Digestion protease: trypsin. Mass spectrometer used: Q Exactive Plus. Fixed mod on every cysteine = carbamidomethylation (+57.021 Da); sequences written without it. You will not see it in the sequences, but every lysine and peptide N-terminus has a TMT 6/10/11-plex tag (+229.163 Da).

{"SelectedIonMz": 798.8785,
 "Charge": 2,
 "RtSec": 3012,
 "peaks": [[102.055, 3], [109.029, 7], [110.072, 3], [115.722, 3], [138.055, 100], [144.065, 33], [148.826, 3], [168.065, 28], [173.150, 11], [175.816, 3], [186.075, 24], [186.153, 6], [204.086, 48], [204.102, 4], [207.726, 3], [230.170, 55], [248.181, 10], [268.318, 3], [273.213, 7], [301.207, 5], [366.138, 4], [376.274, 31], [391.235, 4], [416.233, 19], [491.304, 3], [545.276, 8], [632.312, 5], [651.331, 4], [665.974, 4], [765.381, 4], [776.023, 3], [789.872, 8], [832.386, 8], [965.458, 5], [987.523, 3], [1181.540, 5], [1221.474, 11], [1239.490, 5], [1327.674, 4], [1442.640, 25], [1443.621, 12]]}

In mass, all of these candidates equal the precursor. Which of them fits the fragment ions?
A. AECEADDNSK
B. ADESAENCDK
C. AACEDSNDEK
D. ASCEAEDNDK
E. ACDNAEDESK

B (ADESAENCDK).

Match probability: 0.99
Fragment matches:
mz,ion
376.274,y1
491.304,y2
651.331,y3
765.381,y4
965.458,y6
1181.540,y8
301.207,b1
416.233,b2
545.276,b3
632.312,b4
832.386,b6
1221.474,b9
273.213,a1
789.872,prec-H2O++
102.055,imm E
230.170,tag ion